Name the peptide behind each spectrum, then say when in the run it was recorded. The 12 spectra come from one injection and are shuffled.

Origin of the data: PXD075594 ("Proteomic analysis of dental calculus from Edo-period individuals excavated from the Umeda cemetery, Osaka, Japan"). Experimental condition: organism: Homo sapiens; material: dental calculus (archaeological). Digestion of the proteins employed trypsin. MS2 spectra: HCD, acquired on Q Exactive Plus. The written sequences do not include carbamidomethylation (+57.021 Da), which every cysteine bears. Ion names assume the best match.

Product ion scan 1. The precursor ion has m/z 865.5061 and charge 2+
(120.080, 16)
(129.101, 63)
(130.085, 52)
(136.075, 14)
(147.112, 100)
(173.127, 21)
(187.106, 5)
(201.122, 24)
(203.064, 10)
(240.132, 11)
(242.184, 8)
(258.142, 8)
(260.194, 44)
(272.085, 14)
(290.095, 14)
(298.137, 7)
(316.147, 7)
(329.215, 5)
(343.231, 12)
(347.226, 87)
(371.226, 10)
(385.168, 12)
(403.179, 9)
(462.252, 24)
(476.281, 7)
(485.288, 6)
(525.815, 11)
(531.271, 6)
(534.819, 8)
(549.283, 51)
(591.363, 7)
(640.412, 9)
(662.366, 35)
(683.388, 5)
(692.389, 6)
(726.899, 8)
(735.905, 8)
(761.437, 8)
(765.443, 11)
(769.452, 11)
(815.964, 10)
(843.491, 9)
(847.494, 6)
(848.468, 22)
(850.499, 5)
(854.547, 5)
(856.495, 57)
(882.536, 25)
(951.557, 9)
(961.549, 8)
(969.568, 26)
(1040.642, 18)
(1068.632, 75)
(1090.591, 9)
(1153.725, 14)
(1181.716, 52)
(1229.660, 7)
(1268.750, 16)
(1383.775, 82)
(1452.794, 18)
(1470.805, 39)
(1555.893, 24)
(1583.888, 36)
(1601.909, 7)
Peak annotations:
mz,ion
147.112,y1
260.194,y2
347.226,y3
462.252,y4
549.283,y5
662.366,y6
761.437,y7
848.468,y8
961.549,y9
1090.591,y10
765.443,y14++
815.964,y15++
201.122,b2
258.142,b3
371.226,b4
640.412,b6
769.452,b7
882.536,b8
969.568,b9
485.288,b9++
1068.632,b10
534.819,b10++
1181.716,b11
591.363,b11++
1268.750,b12
1383.775,b13
692.389,b13++
1470.805,b14
735.905,b14++
1583.888,b15
129.101,y1-H2O
130.085,y1-NH3
242.184,y2-H2O
329.215,y3-H2O
531.271,y5-H2O
1229.660,y11-NH3
240.132,b3-H2O
951.557,b9-H2O
476.281,b9-H2O++
525.815,b10-H2O++
683.388,b13-H2O++
1452.794,b14-H2O
726.899,b14-H2O++
173.127,a2
343.231,a4
1040.642,a10
1153.725,a11
1555.893,a15
856.495,parent-H2O++
187.106,internal-SV
203.064,internal-SD
272.085,internal-SDS-H2O
290.095,internal-SDS
298.137,internal-LSD-H2O
316.147,internal-LSD
403.179,internal-LSDS
Sequences that fit:
1) VTGLIRELSVLSDSLK, probability 0.99
Elution time: 114.9 minutes

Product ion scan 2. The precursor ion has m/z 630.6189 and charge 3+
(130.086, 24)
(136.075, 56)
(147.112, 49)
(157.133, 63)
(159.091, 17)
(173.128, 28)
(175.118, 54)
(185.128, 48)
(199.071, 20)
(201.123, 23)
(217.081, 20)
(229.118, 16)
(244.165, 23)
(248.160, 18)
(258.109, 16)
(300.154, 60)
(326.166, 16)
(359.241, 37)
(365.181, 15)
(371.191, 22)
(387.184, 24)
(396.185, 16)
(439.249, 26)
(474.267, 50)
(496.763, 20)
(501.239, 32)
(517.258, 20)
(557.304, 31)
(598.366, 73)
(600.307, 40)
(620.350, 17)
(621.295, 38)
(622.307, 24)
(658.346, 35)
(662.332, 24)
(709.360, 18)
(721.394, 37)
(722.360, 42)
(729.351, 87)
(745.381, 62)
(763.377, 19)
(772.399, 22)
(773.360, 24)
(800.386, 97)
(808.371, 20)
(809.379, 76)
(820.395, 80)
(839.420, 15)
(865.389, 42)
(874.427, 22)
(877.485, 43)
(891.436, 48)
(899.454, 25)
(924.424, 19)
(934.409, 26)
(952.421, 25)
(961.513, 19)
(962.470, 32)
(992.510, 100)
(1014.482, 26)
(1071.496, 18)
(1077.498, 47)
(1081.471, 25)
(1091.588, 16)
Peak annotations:
mz,ion
175.118,y1
359.241,y3
474.267,y4
621.295,y5
722.360,y6
809.379,y7
808.371,b6
865.389,b7
952.421,b8
1081.471,b9
557.304,y5-CH4SO
658.346,y6-CH4SO
745.381,y7-CH4SO
396.185,y7-H2O++
874.427,y8-CH4SO
326.166,b2-NH3
934.409,b8-H2O
924.424,a8
300.154,internal-DAI
136.075,Y immonium
159.091,W immonium
Sequences that fit:
1) WRYTNSGSESTM(ox)DAIR, probability 0.99
Probably mixed in: RASGEVEAVDGVTGRYPK, 3+, precursor 630.99. Ions: y1 147.112, y2 244.165, b5 501.239, b6 600.307, y5 620.350, y6 721.394, b7 729.351, b8 800.386, y8 877.485, b9 899.454, y9 992.510, b10 1014.482, b11 1071.496
Elution time: 44.5 minutes

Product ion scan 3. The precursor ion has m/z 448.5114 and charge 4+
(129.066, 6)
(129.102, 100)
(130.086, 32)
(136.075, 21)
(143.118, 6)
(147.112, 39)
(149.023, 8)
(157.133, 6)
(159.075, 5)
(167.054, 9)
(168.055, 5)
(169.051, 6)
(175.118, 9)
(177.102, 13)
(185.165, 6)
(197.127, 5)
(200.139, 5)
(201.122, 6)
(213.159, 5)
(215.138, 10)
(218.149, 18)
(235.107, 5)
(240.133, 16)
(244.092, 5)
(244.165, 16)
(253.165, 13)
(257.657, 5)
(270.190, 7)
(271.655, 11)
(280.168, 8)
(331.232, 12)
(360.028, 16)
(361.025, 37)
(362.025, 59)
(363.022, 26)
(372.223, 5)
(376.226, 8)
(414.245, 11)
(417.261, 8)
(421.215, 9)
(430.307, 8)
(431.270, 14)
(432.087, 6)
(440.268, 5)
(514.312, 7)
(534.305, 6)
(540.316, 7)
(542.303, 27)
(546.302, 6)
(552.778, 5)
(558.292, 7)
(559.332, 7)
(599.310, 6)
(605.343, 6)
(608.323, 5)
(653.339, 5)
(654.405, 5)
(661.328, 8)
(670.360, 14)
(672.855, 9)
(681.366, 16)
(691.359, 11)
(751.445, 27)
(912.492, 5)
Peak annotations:
mz,ion
147.112,y1
218.149,y2
331.232,y3
751.445,y7
376.226,y7++
270.190,b2
414.245,b4
542.303,b5
271.655,b5++
670.360,b6
912.492,b8
681.366,b12++
129.102,y1-H2O
130.086,y1-NH3
200.139,y2-H2O
201.122,y2-NH3
431.270,y8-H2O++
253.165,b2-NH3
653.339,b6-NH3
672.855,b12-NH3++
514.312,a5
421.215,internal-PSHV
534.305,internal-PSHVL
605.343,internal-PSHVLA
Sequences that fit:
1) LRSGQQLEKPSHVLAK, probability 0.99
Elution time: 31.3 minutes

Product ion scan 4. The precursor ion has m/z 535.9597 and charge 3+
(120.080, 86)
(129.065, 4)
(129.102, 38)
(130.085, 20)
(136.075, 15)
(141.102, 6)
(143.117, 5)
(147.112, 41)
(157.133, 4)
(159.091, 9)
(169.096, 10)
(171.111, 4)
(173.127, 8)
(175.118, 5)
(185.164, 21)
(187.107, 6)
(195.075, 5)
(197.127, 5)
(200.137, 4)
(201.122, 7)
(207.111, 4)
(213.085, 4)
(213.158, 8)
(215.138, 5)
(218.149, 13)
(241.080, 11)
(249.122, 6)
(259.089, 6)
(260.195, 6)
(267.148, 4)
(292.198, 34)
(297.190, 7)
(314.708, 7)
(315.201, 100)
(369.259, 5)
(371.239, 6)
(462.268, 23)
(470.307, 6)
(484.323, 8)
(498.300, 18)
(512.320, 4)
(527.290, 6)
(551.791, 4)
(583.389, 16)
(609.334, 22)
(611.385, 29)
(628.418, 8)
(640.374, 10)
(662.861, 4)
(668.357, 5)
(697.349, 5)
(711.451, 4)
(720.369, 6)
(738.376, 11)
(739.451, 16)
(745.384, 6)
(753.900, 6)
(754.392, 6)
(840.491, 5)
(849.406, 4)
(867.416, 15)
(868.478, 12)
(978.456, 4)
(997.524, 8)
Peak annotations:
mz,ion
147.112,y1
218.149,y2
315.201,y3
462.268,y4
609.334,y5
738.376,y6
867.416,y7
697.349,y11++
753.900,y12++
213.158,b2
369.259,b3
498.300,b4
611.385,b5
868.478,b7
997.524,b8
129.102,y1-H2O
130.085,y1-NH3
200.137,y2-H2O
201.122,y2-NH3
720.369,y6-H2O
849.406,y7-H2O
978.456,y8-NH3
745.384,y12-NH3++
297.190,b5-H2O++
185.164,a2
470.307,a4
583.389,a5
840.491,a7
141.102,internal-PA-CO
169.096,internal-PA
241.080,internal-EE-H2O
259.089,internal-EE
527.290,internal-REIQ
120.080,F immonium
Sequences that fit:
1) VLREIQEEFFPAK, probability 0.99
Elution time: 90.6 minutes

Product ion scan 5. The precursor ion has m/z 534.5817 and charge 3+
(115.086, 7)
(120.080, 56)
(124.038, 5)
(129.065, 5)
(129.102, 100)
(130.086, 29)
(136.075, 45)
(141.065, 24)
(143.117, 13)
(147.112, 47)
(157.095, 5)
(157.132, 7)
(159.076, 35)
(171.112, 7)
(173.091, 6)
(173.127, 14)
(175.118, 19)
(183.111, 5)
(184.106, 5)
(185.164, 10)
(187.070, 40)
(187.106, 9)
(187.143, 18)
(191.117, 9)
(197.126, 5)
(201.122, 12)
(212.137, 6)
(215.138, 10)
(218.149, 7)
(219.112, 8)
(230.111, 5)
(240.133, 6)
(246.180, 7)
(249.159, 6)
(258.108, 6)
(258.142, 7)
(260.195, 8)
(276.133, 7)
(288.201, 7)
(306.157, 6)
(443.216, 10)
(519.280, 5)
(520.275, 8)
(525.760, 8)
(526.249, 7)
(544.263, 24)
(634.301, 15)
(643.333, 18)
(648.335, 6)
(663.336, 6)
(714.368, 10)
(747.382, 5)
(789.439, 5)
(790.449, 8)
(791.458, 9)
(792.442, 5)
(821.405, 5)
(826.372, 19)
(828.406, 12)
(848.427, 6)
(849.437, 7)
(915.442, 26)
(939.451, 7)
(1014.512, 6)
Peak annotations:
mz,ion
175.118,y1
306.157,y2
443.216,y3
544.263,y4
643.333,y5
714.368,y6
828.406,y7
915.442,y8
1014.512,y9
187.070,b2
258.108,b3
526.249,y4-H2O
159.076,a2
230.111,a3
Sequences that fit:
1) GEAGTGDVSNAVTHMR, probability 0.99
Elution time: 47.9 minutes

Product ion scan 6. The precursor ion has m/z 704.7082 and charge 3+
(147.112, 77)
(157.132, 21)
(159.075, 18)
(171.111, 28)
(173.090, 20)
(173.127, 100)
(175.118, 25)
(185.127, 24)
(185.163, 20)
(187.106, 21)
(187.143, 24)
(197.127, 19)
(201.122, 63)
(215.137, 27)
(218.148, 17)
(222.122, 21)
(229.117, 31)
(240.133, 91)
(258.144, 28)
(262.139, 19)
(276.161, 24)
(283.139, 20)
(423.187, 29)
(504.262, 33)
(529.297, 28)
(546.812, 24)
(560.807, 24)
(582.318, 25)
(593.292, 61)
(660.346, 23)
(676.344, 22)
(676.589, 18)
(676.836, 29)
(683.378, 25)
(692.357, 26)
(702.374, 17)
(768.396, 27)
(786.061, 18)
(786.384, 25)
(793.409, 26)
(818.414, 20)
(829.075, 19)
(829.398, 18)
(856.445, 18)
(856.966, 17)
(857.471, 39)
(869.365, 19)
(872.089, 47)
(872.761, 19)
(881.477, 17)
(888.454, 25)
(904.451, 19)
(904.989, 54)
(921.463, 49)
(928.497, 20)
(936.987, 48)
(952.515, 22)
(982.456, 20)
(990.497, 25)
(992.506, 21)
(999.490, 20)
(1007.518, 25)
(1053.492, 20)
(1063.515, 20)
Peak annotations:
mz,ion
147.112,y1
423.187,y3
593.292,y5
692.357,y6
793.409,y7
921.463,y9
992.506,y10
888.454,y17++
936.987,y18++
240.133,b2
1007.518,b9
504.262,b9++
560.807,b10++
660.346,b13++
258.144,y2-H2O
529.297,y5-CH4SO
857.471,y9-CH4SO
928.497,y10-CH4SO
904.989,y18-CH4SO++
222.122,b2-H2O
990.497,b9-NH3
283.139,internal-PGQ
Sequences that fit:
1) (pyro)-QKPGQSRLELAGATVGIM(ox)EK, probability 0.99
Elution time: 74.7 minutes

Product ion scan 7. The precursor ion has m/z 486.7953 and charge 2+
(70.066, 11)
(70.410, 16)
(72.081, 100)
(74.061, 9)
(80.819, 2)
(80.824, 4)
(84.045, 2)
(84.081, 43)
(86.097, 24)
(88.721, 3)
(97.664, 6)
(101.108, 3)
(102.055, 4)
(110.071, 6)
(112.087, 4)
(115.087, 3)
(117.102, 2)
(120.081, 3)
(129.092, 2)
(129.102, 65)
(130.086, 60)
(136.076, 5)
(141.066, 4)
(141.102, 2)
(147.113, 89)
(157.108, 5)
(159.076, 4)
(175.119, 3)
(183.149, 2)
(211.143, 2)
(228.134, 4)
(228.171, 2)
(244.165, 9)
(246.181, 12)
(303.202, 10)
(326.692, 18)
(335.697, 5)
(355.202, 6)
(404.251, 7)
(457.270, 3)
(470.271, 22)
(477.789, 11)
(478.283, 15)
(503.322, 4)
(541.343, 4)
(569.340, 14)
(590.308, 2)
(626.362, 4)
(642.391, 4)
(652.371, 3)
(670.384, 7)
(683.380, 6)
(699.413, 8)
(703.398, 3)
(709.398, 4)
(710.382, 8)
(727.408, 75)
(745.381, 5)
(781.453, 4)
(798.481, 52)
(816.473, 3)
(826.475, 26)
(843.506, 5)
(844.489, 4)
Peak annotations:
mz,ion
147.113,y1
246.181,y2
303.202,y3
404.251,y4
503.322,y5
703.398,y7
816.473,y8
470.271,b4
569.340,b5
670.384,b6
335.697,b6++
727.408,b7
826.475,b8
129.102,y1-H2O
130.086,y1-NH3
228.171,y2-H2O
652.371,b6-H2O
326.692,b6-H2O++
709.398,b7-H2O
710.382,b7-NH3
355.202,b7-H2O++
541.343,a5
642.391,a6
699.413,a7
798.481,a8
477.789,parent-H2O++
478.283,parent-NH3++
141.066,internal-TG-H2O
159.076,internal-TG
72.081,V immonium
74.061,T immonium
84.045,E-H2O immonium
84.081,K-NH3 immonium
86.097,L/I immonium
101.108,K immonium
102.055,E immonium
112.087,R-NH3 immonium
Sequences that fit:
1) RLAEVTGVK, probability 0.99
Elution time: 27.2 minutes

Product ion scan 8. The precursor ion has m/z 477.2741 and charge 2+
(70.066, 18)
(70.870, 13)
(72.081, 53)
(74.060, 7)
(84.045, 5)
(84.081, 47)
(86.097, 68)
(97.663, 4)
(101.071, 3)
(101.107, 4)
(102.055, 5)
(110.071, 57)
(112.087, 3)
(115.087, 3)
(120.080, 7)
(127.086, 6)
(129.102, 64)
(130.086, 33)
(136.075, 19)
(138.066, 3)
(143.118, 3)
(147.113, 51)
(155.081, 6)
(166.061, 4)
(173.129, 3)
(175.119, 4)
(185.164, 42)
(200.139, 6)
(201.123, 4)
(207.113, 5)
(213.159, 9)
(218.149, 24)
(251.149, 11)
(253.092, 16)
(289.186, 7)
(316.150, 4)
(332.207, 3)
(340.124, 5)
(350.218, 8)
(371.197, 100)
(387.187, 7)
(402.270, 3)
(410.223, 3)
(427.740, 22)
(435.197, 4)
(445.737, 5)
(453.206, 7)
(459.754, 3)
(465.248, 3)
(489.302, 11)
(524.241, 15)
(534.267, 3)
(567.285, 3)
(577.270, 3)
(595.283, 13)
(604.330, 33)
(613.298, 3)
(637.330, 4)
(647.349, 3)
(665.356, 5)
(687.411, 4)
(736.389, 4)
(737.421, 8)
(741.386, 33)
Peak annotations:
mz,ion
147.113,y1
218.149,y2
289.186,y3
402.270,y4
489.302,y5
604.330,y6
741.386,y7
371.197,y7++
427.740,y8++
213.159,b2
350.218,b3
465.248,b4
665.356,b6
129.102,y1-H2O
130.086,y1-NH3
200.139,y2-H2O
201.123,y2-NH3
332.207,b3-H2O
534.267,b5-H2O
647.349,b6-H2O
185.164,a2
251.149,internal-LH
253.092,internal-HD
316.150,internal-DSL
340.124,internal-HDS
387.187,internal-DSLA
453.206,internal-LHDS
72.081,V immonium
84.081,K-NH3 immonium
86.097,L/I immonium
101.107,K immonium
110.071,H immonium
Sequences that fit:
1) VLHDSLAAK, probability 0.99
Elution time: 22.3 minutes

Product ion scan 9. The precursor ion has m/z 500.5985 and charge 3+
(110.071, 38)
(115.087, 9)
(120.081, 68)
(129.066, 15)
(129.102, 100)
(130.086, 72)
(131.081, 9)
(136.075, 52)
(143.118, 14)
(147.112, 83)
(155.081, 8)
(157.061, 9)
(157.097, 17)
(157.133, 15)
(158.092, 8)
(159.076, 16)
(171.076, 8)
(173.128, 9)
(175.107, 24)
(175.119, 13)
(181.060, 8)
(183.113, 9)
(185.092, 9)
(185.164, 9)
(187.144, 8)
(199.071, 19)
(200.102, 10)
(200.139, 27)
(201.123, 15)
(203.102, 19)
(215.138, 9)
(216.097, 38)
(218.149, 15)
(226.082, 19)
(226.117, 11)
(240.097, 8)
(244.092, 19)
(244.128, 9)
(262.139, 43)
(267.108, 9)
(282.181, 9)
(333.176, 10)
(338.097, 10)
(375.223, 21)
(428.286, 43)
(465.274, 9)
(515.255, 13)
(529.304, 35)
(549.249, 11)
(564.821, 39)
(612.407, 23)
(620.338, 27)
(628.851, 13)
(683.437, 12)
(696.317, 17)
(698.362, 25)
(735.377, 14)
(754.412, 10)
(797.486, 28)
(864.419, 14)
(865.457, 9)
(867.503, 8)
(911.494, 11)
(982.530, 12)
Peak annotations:
mz,ion
147.112,y1
262.139,y2
375.223,y3
465.274,y8++
529.304,y10++
564.821,y11++
628.851,y12++
244.092,b2
129.102,y1-H2O
130.086,y1-NH3
244.128,y2-H2O
620.338,y12-NH3++
226.082,b2-H2O
216.097,a2
200.102,internal-AGA
Sequences that fit:
1) NEQAGAIRDAVLDK, probability 0.99
Elution time: 50.8 minutes

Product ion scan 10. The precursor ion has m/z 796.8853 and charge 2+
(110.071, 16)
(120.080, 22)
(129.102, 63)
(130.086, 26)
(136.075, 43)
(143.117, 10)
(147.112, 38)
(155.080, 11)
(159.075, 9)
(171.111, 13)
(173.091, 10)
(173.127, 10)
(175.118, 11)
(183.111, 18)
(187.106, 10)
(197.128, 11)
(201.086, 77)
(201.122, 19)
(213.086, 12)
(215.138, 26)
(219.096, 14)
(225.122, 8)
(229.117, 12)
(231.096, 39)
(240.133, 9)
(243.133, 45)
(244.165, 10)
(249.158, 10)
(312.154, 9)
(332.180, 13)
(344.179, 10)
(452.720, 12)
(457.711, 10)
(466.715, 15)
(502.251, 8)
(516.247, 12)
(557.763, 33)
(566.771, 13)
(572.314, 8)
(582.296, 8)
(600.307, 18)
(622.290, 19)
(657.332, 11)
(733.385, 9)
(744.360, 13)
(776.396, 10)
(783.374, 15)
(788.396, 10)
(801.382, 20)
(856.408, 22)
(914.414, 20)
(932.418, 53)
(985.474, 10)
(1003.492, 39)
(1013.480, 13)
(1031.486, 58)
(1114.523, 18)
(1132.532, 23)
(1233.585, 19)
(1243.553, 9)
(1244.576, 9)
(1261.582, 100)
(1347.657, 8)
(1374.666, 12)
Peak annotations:
mz,ion
219.096,y2
332.180,y3
600.307,b6
657.332,b7
744.360,b8
801.382,b9
932.418,b10
466.715,b10++
1031.486,b11
516.247,b11++
1132.532,b12
566.771,b12++
1261.582,b13
1374.666,b14
201.086,y2-H2O
582.296,b6-H2O
783.374,b9-H2O
914.414,b10-H2O
457.711,b10-H2O++
1013.480,b11-H2O
1114.523,b12-H2O
557.763,b12-H2O++
1243.553,b13-H2O
622.290,b13-H2O++
159.075,a2
572.314,a6
1003.492,a11
1233.585,a13
173.127,internal-TV-CO
183.111,internal-TV-H2O
201.122,internal-TV
213.086,internal-TE-H2O
215.138,internal-EI-CO
225.122,internal-EI-H2O
231.096,internal-TE
243.133,internal-EI
344.179,internal-TEI
Sequences that fit:
1) EGGRTVGSGMVTEIEA, probability 0.99
Elution time: 70.9 minutes

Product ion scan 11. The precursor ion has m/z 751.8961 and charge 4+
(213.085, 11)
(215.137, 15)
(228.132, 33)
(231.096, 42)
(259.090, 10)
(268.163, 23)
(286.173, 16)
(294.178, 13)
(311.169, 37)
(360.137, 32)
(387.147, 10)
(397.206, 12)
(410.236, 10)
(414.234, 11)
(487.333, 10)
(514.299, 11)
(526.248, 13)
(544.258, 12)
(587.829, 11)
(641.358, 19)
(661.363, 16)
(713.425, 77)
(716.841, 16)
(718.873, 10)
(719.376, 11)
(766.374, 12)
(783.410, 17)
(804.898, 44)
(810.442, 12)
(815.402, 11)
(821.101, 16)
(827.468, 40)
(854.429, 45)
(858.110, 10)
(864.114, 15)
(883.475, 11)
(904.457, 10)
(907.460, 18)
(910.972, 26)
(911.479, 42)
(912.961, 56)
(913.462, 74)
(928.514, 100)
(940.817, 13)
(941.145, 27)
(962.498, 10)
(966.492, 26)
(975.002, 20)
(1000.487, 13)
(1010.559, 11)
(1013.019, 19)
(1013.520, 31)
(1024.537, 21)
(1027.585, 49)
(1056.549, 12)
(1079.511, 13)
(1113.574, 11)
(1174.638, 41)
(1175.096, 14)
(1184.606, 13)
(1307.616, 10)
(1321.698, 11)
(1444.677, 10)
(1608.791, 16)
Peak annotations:
mz,ion
487.333,y4
713.425,y6
827.468,y7
414.234,y7++
928.514,y8
1027.585,y9
514.299,y9++
1174.638,y10
587.829,y10++
661.363,y11++
718.873,y12++
1608.791,y14
804.898,y14++
854.429,y15++
910.972,y16++
975.002,y17++
1024.537,y18++
783.410,y21+++
821.101,y22+++
864.114,y23+++
940.817,y25+++
286.173,b3
544.258,b5
1056.549,b10
1184.606,b11
810.442,y7-NH3
911.479,y8-NH3
1010.559,y9-NH3
966.492,y17-NH3++
268.163,b3-H2O
397.206,b4-H2O
526.248,b5-H2O
213.085,internal-TE-H2O
215.137,internal-LT
228.132,internal-VQ
231.096,internal-TE
259.090,internal-EE
360.137,internal-TEE
387.147,internal-VGDD
719.376,y12++ isotope
941.145,y25+++ isotope
Sequences that fit:
1) ALTEEIGDKVQIVGDDFFVTNPERLAK, probability 0.99
Elution time: 110.7 minutes

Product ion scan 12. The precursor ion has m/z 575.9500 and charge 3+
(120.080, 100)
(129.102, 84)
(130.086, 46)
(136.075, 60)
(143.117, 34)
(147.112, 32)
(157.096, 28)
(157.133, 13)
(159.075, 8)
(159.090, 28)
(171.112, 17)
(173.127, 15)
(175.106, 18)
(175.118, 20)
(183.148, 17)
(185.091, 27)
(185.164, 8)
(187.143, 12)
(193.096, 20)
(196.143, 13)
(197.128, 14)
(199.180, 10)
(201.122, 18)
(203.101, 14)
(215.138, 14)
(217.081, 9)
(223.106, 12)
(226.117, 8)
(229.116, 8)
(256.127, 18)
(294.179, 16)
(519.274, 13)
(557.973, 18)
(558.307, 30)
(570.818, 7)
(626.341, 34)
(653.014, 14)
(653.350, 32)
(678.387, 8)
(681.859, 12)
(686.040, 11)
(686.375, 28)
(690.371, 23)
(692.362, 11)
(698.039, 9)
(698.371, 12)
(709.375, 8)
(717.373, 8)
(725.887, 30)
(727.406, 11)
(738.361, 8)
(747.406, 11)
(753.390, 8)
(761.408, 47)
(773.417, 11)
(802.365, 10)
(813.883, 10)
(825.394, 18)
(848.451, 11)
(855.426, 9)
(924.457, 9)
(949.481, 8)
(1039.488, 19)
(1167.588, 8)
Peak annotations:
mz,ion
147.112,y1
294.179,y2
738.361,y6
825.394,y7
924.457,y8
1039.488,y9
1167.588,y10
813.883,y14++
157.096,b2
802.365,b7
130.086,y1-NH3
129.102,a2
120.080,F immonium
159.090,W immonium
Sequences that fit:
1) VGDTWKDVSTDDLFK, probability 0.99
Elution time: 91.6 minutes